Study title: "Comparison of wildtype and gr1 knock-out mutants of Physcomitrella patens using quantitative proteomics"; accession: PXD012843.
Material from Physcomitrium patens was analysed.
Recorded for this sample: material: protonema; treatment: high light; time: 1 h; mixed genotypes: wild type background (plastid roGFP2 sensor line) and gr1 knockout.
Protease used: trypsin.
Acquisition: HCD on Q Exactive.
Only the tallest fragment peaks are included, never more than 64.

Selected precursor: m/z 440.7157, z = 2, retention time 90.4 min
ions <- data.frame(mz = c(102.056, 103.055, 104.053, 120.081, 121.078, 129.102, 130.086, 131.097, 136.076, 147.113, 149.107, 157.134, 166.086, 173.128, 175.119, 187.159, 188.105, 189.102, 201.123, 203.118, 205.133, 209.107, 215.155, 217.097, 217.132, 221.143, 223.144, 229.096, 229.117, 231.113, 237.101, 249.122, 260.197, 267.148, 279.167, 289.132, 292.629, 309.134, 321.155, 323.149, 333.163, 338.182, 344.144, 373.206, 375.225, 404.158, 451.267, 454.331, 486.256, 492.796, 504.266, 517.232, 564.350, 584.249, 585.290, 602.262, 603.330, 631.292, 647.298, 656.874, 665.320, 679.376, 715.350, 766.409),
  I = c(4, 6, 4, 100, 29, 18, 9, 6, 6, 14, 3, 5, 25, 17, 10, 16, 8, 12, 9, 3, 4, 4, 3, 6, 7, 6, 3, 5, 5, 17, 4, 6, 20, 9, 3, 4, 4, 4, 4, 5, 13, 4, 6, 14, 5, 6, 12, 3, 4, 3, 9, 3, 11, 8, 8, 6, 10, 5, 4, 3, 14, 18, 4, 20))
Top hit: unknown
Precursor neutral mass: 879.417 Da